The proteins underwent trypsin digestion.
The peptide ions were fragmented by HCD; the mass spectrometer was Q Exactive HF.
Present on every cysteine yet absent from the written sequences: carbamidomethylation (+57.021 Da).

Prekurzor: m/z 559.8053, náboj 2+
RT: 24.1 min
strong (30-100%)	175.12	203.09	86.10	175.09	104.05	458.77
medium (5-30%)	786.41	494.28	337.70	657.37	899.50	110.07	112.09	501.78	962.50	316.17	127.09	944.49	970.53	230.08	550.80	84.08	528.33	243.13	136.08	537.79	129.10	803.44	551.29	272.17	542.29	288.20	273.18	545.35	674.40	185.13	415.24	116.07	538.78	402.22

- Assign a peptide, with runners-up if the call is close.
  MALEELTRR [very high, 99%]

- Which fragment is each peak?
  86.10 → immonium L/I
104.05 → immonium M
112.09 → immonium R-NH3
175.09 → a2
175.12 → y1
185.13 → internal-AL
203.09 → b2
243.13 → internal-LE
273.18 → y4^2
316.17 → b3
337.70 → y5^2
402.22 → y6^2
415.24 → y3-NH3
458.77 → y7^2
494.28 → y8^2
528.33 → y4-NH3
545.35 → y4
550.80 → prec-H2O^2
551.29 → prec-NH3^2
657.37 → y5-NH3
674.40 → y5
786.41 → y6-NH3
803.44 → y6
899.50 → y7-NH3
944.49 → b8
970.53 → y8-NH3

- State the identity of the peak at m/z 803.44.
  m/z 803.44 is assigned as y6, that is, the last 6 residues (EELTRR), charge 1+.

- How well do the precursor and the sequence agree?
  From the calculated m/z, 559.8030, an error of +4.2 ppm follows.

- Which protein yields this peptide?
  Putative Orotate phosphoribosyltransferase (Modular protein) (NITINOP_0950, A0A0S4KPK5), residues 8 to 16.

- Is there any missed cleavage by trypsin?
  Yes; the enzyme missed 1, after R8.